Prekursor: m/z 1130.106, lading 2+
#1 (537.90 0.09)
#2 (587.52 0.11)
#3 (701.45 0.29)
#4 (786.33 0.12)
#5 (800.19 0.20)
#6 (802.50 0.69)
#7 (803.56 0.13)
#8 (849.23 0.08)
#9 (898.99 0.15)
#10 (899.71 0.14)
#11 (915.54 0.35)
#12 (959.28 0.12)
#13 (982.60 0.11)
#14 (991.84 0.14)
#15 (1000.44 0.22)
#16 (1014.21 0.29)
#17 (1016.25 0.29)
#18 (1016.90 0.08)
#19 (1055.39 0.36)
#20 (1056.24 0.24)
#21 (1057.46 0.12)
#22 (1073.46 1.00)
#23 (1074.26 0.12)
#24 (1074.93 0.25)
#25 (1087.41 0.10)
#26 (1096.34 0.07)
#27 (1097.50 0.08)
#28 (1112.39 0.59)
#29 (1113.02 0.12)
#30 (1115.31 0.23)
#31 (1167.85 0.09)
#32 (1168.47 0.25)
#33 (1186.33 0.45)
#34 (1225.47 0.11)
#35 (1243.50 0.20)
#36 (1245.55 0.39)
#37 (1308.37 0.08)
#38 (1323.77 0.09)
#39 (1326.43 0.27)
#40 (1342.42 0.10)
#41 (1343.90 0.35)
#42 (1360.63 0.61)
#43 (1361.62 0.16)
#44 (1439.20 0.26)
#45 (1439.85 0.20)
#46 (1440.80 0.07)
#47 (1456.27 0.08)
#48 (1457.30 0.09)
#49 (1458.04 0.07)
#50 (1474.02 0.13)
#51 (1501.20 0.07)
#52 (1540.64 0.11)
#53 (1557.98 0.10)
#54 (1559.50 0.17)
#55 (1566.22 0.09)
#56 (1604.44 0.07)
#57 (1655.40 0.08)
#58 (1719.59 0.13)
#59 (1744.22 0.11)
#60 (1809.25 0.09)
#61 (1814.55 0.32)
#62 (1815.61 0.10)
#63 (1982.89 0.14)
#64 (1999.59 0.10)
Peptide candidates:
#1 VILVDDMIDTAGTITNAANALK	99%
Modifications: none
Formula: C97H167N25O34S
Calculated monoisotopic mass: 2258.1828 Da
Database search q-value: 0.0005
Source protein: Ribose-phosphate pyrophosphokinase (prs_2, A0A136WBG1)
Location: 222-243
Precursor neutral mass: 2258.197 Da
Fragment ions:
y7 701.45
b7 786.33
y8 802.50
y8 isotope 803.56
y9 915.54
b9 1014.21
y10 1016.25
y11 1073.46
a10 1087.41
b10-H2O 1097.50
b10 1115.31
b11-H2O 1168.47
b11 1186.33
b12-H2O 1225.47
b12 1243.50
y13 1245.55
b13-H2O 1326.43
y14 1360.63
y14 isotope 1361.62
b15-H2O 1540.64
y16 1604.44
y17 1719.59
b18 1814.55
b18 isotope 1815.61
b20-NH3 1982.89

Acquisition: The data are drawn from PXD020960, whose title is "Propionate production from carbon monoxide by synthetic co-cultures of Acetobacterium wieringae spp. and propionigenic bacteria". Organisms in this study: Acetobacterium wieringae and Anaerotignum neopropionicum DSM 3847. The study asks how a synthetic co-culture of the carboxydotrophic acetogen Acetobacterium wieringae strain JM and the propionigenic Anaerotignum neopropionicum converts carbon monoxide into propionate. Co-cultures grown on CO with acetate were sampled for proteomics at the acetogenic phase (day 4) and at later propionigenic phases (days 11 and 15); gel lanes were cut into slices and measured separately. Sample conditions: strain: Acetobacterium wieringae strain JM + Anaerotignum neopropionicum DSM 3847; material: cell pellet; treatment: carbon monoxide with 20 mM acetate; medium: basal medium with 1 mM formate, 0.1 g/L yeast extract, 20 mM acetate, CO/N2/CO2 (50:30:20) headspace; time: day 15; extract: SDS lysate, in-gel trypsin digest; fraction: gel slice 3. Protein digestion was performed with trypsin. Peptides were fragmented with CID and the spectra were recorded on LTQ Orbitrap. Expect fragment mass errors of up to 0.5 m/z.